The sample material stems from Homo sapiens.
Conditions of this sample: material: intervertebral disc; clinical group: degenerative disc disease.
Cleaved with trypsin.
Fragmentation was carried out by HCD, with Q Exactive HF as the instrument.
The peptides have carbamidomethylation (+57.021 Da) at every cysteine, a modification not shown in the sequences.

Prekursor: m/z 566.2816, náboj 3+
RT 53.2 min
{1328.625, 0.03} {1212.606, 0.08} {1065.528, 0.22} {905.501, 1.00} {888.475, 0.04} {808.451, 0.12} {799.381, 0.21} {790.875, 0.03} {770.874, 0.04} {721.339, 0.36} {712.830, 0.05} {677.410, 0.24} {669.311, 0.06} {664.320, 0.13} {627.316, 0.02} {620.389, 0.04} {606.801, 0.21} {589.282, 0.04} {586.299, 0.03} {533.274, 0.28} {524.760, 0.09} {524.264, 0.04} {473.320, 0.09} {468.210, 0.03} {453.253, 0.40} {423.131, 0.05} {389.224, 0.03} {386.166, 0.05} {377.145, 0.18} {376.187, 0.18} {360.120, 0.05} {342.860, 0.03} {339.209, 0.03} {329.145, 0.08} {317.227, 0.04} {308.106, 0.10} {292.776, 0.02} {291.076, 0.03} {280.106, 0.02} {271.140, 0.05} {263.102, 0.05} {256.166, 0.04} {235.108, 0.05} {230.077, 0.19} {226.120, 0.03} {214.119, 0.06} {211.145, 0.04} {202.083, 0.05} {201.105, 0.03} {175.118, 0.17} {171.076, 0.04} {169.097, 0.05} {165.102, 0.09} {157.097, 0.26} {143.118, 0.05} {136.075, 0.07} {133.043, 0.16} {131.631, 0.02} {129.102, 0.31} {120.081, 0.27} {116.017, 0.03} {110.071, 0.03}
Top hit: VGVNDFCPMGFGVK(+14.02)R - 90%
Chemical formula: C75H117N21O20S2 | Bonds covered: 13 of 14 | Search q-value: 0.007 | Protein: Biglycan (BGN, P21810) | Taxon: Homo sapiens
Labelled peaks: 905.501 -> y8; 453.253 -> y8 2+; 721.339 -> y12 2+; 129.102 -> a2; 533.274 -> y9 2+; 120.081 -> imm(F); 157.097 -> b2; 677.410 -> y6; 1065.528 -> y9; 799.381 -> y14 2+; 606.801 -> y10 2+; 230.077 -> int ND; 377.145 -> int NDF; 175.118 -> y1; 133.043 -> imm(C(cam)); 664.320 -> y11 2+; 808.451 -> y7; 308.106 -> int FC; 524.760 -> y9-NH3 2+; 473.320 -> y4; 1212.606 -> y10; 329.145 -> int VND; 214.119 -> int VN; 271.140 -> int GVN; 202.083 -> int ND-CO; 235.108 -> int DF-CO; 712.830 -> y12-NH3 2+; 386.166 -> int GVND; 263.102 -> int DF; 423.131 -> int DFC; 317.227 -> y2; 589.282 -> int PMGFGV; 256.166 -> b3; 888.475 -> y8-NH3; 770.874 -> y13 2+; 620.389 -> y5; 790.875 -> y14-NH3 2+; 339.209 -> y6 2+; 468.210 -> b5-NH3